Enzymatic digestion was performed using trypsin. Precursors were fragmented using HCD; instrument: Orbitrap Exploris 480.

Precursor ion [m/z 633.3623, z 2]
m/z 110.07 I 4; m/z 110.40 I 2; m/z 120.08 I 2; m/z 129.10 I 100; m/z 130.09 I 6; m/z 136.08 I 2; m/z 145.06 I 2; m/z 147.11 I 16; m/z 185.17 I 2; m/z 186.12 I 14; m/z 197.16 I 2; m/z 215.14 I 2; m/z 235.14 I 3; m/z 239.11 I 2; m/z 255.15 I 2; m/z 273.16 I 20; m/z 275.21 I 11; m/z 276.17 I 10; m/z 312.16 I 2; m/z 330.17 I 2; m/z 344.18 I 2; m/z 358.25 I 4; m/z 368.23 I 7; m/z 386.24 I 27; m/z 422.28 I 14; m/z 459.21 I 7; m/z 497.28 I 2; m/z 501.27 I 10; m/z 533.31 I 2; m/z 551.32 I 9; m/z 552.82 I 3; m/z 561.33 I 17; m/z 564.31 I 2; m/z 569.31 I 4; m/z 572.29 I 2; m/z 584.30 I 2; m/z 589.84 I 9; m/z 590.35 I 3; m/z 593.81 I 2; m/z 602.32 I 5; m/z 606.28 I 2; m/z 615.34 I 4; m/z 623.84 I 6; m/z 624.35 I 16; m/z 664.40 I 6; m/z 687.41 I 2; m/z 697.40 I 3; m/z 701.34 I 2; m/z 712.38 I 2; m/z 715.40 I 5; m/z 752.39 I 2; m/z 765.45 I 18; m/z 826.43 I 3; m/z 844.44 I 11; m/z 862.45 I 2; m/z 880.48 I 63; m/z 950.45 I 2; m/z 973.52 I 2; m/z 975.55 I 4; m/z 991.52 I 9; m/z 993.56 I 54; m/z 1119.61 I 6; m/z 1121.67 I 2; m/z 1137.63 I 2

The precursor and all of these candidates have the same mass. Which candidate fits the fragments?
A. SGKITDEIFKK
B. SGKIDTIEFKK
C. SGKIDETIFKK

B fits best. The b and y ions that match come to 17 for A, 21 for B and 17 for C.

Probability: 0.99
Matched peaks: 120.08 is imm. F; 129.10 is y1-H2O+; 130.09 is y1-NH3+; 145.06 is b2+; 147.11 is y1+; 186.12 is int. GK; 215.14 is int. TI; 255.15 is b3-H2O+; 273.16 is b3+; 275.21 is y2+; 276.17 is int. FK; 312.16 is int. IDT-H2O; 330.17 is int. IDT; 344.18 is int. TIE; 358.25 is a4+; 368.23 is b4-H2O+; 386.24 is b4+; 422.28 is y3+; 459.21 is int. DTIE; 497.28 is y8++; 501.27 is b5+; 533.31 is y4-H2O+; 551.32 is y4+; 552.82 is y9-NH3++; 561.33 is y9++; 584.30 is b6-H2O+; 589.84 is y10++; 602.32 is b6+; 624.35 is precursor-H2O++; 664.40 is y5+; 687.41 is a7+; 697.40 is b7-H2O+; 715.40 is b7+; 765.45 is y6+; 826.43 is b8-H2O+; 844.44 is b8+; 880.48 is y7+; 975.55 is y8-H2O+; 991.52 is b9+; 993.56 is y8+; 1119.61 is b10+; 1121.67 is y9+